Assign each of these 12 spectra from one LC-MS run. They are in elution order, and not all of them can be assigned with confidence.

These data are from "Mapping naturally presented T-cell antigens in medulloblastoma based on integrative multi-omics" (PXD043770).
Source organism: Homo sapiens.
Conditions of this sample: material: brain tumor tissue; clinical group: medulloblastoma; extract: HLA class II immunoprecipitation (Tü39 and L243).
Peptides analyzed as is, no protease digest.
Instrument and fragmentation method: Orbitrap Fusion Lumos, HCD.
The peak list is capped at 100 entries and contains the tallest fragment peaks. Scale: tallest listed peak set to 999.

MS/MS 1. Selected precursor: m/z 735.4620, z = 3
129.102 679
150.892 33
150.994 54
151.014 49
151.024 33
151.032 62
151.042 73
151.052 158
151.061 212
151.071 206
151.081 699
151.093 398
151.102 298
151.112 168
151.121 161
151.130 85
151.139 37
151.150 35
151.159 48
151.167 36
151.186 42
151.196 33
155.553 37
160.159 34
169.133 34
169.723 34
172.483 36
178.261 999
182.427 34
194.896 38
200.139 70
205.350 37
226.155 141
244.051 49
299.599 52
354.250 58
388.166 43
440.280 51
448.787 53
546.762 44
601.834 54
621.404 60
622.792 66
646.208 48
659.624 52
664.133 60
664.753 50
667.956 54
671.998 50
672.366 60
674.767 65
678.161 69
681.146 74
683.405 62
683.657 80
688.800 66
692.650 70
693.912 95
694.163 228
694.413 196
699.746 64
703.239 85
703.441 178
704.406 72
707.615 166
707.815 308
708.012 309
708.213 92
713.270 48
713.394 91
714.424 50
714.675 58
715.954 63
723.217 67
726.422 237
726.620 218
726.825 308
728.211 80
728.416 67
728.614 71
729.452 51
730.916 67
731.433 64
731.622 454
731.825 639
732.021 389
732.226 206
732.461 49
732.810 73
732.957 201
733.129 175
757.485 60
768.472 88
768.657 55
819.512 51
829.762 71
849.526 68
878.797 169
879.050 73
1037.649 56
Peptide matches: not identified

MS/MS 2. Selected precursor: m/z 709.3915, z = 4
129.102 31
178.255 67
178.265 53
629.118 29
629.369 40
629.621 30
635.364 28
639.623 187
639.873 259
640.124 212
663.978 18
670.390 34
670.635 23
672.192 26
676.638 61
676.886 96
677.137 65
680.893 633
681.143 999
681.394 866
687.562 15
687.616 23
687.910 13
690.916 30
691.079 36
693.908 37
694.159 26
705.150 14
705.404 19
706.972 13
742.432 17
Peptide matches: unidentified

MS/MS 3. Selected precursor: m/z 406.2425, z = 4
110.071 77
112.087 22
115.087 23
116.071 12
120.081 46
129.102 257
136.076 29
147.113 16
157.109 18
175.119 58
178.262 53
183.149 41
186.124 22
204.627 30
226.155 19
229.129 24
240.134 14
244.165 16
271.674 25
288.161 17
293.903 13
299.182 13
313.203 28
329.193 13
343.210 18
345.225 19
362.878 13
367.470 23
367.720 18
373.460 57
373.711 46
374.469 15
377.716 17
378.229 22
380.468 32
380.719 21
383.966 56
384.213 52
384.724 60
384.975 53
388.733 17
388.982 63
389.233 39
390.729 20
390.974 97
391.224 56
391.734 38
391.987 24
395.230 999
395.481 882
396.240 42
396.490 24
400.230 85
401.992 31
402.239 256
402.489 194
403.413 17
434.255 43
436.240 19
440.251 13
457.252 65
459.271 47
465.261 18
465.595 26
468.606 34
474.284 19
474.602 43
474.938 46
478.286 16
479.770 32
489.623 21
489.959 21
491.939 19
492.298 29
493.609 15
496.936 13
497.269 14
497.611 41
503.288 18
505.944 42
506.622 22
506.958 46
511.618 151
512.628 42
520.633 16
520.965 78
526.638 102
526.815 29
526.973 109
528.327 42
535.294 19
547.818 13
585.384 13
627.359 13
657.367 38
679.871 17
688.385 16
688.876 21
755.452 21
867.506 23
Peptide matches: {"RGKDIGKPIEKGPRA": "90%"}
Modified residues: none
Error: -0.9 ppm
Protein: Endothelial differentiation-related factor 1 (EDF1, O60869)
Labelled peaks: 343.210 = y3, 400.230 = y4, 528.327 = y5, 657.367 = y6, 867.506 = y8, 434.255 = y8++, 526.815 = y10++, 457.252 = b4, 229.129 = b4++, 627.359 = b6, 755.452 = b7, 378.229 = b7++, 547.818 = b10++, 401.992 = p-NH3++++, 112.087 = R-NH3 immonium

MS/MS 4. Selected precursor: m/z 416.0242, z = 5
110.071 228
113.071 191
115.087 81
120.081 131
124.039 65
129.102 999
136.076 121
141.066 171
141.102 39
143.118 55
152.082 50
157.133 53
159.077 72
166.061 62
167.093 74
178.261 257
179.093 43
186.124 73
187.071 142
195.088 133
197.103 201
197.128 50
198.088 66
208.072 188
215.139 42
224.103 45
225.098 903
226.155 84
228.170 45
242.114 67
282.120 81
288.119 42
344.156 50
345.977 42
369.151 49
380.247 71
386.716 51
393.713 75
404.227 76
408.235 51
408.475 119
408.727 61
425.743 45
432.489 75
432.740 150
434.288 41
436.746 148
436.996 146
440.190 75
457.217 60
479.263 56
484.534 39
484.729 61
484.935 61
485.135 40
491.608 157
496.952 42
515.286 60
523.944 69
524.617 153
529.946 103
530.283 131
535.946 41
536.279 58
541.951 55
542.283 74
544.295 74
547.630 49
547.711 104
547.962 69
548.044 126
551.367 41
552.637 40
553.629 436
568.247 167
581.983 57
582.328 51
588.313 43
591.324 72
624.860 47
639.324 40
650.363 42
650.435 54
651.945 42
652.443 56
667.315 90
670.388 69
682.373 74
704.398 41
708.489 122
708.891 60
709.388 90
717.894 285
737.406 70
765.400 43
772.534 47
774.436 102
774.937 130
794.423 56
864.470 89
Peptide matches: {"SHGSAQVKGHGKKVADALTNA": "99%"}
Modified residues: none
Error: -1.2 ppm
Protein: Hemoglobin subunit alpha (HBA1, P69905)
Labelled peaks: 225.098 = b2, 282.120 = b3, 369.151 = b4, 440.190 = b5, 568.247 = b6, 667.315 = b7, 491.608 = b15+++, 794.423 = b16++, 529.946 = b16+++, 553.629 = b17+++, 591.324 = b18+++, 187.071 = y2-NH3, 288.119 = y3-NH3, 197.103 = a2, 639.324 = a7, 344.156 = GSAQ internal, 110.071 = H immonium, 530.283 = b16+++ isotope

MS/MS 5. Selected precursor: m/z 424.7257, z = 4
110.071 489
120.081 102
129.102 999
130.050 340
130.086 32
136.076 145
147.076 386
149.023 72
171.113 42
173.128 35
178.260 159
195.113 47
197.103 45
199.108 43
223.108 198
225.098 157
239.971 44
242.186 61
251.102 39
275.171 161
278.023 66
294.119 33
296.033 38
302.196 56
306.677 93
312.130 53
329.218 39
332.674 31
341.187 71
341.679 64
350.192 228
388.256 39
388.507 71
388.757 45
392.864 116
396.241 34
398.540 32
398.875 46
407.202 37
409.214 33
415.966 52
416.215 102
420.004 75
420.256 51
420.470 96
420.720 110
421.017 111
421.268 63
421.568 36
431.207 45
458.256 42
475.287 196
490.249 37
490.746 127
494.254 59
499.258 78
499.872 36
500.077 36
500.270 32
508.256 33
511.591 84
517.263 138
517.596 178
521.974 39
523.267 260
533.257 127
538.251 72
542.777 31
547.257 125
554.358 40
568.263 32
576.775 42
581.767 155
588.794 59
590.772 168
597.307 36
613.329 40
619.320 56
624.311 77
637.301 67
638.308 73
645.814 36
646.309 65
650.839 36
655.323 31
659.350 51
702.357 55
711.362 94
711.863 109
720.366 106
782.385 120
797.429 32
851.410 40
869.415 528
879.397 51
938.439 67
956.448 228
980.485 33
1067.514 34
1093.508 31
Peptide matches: {"KSYIRAYDSHSLKQ": "99%"}
Modified residues: none
Error: -0.2 ppm
Protein: ATP-dependent RNA helicase DDX18 (DDX18, Q9NVP1)
Labelled peaks: 147.076 = y1, 275.171 = y2, 388.256 = y3, 475.287 = y4, 306.677 = y5++, 350.192 = y6++, 659.350 = y11++, 494.254 = y12+++, 523.267 = y13+++, 499.258 = b8++, 542.777 = b9++, 711.362 = b12++, 130.050 = y1-NH3, 458.256 = y4-NH3, 341.187 = y6-H2O++, 341.679 = y6-NH3++, 650.839 = y11-NH3++, 199.108 = b2-NH3, 980.485 = b8-NH3, 490.249 = b8-H2O++, 490.746 = b8-NH3++, 1067.514 = b9-NH3, 645.814 = b11-H2O++, 646.309 = b11-NH3++, 702.357 = b12-H2O++, 420.470 = p-NH3++++, 294.119 = SHS-H2O internal, 312.130 = SHS internal, 329.218 = SLK internal, 110.071 = H immonium, 136.076 = Y immonium, 420.720 = p-NH3++++ isotope, 711.863 = b12++ isotope

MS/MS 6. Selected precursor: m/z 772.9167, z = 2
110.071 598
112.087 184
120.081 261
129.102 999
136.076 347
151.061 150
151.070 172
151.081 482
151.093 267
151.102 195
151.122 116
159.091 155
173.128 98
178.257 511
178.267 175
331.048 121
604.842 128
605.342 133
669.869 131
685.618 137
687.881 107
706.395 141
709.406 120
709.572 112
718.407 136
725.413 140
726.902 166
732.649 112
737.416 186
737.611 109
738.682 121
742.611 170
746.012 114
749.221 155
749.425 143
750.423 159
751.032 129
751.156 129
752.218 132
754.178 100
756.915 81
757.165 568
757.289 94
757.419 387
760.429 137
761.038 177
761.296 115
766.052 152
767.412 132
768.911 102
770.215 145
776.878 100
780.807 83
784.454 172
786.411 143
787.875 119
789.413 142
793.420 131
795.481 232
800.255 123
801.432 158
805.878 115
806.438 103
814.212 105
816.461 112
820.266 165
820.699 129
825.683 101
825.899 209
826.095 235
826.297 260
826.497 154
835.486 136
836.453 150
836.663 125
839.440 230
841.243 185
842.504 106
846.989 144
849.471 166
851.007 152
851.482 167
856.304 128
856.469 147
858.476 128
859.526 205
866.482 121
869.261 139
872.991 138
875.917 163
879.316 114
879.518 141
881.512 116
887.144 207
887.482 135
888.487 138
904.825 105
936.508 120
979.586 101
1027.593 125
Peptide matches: no reliable match

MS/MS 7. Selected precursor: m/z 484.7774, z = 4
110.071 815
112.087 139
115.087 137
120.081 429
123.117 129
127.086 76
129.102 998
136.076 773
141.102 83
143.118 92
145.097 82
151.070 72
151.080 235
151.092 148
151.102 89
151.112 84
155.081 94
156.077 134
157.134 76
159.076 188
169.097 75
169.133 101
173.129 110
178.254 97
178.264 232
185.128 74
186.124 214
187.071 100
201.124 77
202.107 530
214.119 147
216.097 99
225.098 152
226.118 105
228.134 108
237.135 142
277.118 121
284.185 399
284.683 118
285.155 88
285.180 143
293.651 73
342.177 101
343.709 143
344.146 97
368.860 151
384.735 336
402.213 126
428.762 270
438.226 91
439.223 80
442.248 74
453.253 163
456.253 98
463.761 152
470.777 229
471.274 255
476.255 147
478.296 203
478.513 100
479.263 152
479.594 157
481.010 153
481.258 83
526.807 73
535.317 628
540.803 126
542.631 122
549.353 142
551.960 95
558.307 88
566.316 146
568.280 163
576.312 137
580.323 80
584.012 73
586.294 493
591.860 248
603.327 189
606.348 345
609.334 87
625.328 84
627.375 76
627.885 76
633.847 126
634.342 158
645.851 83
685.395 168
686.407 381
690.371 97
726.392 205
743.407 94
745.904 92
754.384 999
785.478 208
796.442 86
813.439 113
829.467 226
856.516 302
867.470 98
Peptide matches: {"DAVRGSPAINVAVHVFRK": "99%"}
Modified residues: none
Error: +0.1 ppm
Protein: Transthyretin (TTR, P02766)
Labelled peaks: 549.353 = y4, 686.407 = y5, 343.709 = y5++, 785.478 = y6, 856.516 = y7, 428.762 = y7++, 478.296 = y8++, 535.317 = y9++, 591.860 = y10++, 627.375 = y11++, 584.012 = y16+++, 187.071 = b2, 586.294 = b6, 293.651 = b6++, 342.177 = b7++, 754.384 = b8, 867.470 = b9, 576.312 = b12++, 129.102 = y1-H2O, 526.807 = y9-NH3++, 568.280 = b6-H2O, 159.076 = a2, 726.392 = a8, 285.155 = NVA internal, 110.071 = H immonium, 112.087 = R-NH3 immonium, 120.081 = F immonium

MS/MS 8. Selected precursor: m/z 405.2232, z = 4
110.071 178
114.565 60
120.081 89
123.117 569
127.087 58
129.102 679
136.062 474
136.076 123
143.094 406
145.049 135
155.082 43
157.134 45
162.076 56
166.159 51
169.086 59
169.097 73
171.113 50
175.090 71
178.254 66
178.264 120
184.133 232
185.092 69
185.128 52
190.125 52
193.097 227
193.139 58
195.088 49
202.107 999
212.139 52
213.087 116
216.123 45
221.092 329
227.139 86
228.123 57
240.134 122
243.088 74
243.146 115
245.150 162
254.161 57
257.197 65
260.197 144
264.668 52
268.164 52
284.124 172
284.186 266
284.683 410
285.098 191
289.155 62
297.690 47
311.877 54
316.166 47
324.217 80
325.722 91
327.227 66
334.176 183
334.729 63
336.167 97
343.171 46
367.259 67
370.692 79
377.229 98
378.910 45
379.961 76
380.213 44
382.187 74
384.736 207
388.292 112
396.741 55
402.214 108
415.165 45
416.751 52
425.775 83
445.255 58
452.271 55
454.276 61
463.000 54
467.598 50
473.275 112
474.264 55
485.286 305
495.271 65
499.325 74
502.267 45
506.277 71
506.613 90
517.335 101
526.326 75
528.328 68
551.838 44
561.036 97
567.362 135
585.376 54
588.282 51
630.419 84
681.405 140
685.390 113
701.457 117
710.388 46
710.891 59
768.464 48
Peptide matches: {"TPDAMKAAMALEKKL": "90%"}
Modified residues: none
Error: +0.4 ppm
Protein: Ferritin light chain (FTL, P02792)
Labelled peaks: 260.197 = y2, 388.292 = y3, 517.335 = y4, 630.419 = y5, 701.457 = y6, 416.751 = y7++, 452.271 = y8++, 551.838 = y10++, 710.388 = y13++, 506.277 = y14+++, 379.961 = y14++++, 499.325 = y4-H2O, 171.113 = a2, 380.213 = y14++++ isotope, 506.613 = y14+++ isotope, 710.891 = y13++ isotope

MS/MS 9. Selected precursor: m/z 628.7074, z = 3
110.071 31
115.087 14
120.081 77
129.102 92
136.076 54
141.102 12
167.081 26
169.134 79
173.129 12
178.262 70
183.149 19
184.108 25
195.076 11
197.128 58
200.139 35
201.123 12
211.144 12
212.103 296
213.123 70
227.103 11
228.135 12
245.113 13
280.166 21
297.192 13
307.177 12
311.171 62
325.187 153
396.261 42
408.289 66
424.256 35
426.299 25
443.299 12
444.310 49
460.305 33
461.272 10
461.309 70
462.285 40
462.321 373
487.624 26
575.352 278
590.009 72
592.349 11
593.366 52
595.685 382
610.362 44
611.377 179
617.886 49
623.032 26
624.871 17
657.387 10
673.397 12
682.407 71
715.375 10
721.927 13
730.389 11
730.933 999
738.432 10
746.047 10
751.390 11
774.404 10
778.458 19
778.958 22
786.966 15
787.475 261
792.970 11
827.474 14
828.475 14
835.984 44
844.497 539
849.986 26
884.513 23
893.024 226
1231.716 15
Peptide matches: {"VPNLPEISSIRRVPLPP": "90%"}
Modified residues: none
Error: +0.6 ppm
Protein: Nuclear pore complex protein Nup155 (NUP155, O75694)
Labelled peaks: 213.123 = y2, 617.886 = y11++, 682.407 = y12++, 730.933 = y13++, 787.475 = y14++, 844.497 = y15++, 893.024 = y16++, 595.685 = y16+++, 197.128 = b2, 311.171 = b3, 424.256 = b4, 673.397 = y12-H2O++, 721.927 = y13-H2O++, 778.958 = y14-NH3++, 835.984 = y15-NH3++, 884.513 = y16-NH3++, 169.134 = a2, 396.261 = a4, 623.032 = p-NH3+++, 173.129 = IS-CO internal, 183.149 = LP-CO internal, 184.108 = PN-CO internal, 200.139 = NL-CO internal, 201.123 = IS internal, 211.144 = LP internal, 212.103 = PN internal, 227.103 = PE internal, 228.135 = NL internal, 325.187 = PNL internal

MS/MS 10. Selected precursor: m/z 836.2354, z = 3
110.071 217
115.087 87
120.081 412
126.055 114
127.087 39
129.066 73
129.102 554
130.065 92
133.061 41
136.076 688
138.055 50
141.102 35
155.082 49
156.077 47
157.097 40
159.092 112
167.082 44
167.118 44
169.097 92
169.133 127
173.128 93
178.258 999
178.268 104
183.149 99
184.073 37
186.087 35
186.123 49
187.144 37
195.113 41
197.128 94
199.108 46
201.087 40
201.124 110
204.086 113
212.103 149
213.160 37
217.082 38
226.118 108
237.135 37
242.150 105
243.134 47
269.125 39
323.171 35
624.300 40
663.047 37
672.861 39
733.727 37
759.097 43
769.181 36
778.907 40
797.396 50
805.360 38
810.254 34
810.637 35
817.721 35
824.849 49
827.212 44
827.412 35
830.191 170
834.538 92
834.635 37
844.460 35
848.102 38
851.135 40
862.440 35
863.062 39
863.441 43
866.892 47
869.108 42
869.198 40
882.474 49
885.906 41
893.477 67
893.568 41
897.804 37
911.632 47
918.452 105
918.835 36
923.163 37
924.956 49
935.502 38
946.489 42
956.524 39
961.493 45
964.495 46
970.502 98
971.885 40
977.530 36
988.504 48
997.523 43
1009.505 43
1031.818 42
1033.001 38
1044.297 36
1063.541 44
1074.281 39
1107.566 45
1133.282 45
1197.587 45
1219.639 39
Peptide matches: none found

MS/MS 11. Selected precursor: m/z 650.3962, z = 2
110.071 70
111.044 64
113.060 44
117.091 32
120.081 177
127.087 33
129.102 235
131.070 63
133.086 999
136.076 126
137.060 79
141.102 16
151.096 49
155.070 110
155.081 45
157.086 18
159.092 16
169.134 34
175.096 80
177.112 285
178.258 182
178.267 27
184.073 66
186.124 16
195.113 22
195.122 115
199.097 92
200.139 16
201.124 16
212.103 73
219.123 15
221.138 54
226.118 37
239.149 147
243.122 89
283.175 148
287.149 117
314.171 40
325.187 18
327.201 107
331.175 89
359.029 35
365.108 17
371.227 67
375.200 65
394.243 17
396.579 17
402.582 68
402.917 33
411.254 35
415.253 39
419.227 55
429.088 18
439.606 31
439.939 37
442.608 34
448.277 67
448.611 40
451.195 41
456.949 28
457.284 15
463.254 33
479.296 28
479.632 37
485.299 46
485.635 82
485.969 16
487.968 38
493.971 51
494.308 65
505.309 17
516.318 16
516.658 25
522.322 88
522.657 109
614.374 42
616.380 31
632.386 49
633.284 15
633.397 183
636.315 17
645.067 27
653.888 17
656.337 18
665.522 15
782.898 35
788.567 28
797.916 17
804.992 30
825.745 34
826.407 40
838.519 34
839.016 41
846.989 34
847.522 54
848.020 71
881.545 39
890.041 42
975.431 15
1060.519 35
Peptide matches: unknown

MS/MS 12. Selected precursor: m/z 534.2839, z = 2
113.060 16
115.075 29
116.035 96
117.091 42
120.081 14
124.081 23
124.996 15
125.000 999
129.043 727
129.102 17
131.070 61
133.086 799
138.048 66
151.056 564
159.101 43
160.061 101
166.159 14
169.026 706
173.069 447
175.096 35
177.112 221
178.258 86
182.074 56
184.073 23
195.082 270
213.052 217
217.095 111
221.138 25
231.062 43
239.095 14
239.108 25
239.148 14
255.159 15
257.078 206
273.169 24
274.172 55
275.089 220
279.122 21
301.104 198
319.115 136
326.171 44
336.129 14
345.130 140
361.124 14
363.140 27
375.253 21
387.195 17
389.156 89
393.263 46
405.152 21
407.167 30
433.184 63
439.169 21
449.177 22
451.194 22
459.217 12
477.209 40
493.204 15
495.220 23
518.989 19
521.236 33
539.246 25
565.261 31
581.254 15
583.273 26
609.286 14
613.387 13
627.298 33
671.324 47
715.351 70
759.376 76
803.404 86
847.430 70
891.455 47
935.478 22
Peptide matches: unknown